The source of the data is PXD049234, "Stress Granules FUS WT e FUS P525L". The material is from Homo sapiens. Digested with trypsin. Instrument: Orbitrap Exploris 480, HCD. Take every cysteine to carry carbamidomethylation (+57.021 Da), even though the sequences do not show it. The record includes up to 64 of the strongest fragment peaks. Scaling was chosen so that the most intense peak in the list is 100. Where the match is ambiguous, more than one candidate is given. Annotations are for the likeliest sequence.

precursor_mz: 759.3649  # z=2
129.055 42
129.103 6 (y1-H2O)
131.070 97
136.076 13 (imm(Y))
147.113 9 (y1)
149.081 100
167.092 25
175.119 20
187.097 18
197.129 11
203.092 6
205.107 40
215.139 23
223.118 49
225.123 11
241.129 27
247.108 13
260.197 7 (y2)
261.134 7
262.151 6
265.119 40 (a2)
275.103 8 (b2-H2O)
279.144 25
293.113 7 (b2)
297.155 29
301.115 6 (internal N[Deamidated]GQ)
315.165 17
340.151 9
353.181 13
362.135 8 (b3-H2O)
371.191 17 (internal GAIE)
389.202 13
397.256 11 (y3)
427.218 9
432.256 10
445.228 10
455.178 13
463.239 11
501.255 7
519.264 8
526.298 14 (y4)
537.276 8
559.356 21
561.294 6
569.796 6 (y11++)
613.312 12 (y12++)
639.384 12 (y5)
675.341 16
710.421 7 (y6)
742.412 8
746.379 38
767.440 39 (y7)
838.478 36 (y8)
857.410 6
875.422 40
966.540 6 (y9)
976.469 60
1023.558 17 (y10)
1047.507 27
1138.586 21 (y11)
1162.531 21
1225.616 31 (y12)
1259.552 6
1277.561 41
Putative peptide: EYSN[Deamidated]GQAGAIEHLK
Match confidence: confident
PTMs: deamidation on N4
Chemical formula: C65H100N18O24
Calculated mass: 1516.7158 Da
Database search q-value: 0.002
Protein's organism: Homo sapiens
Precursor neutral mass: 1516.715 Da
Order not fixed by the main ion series: E1-Y2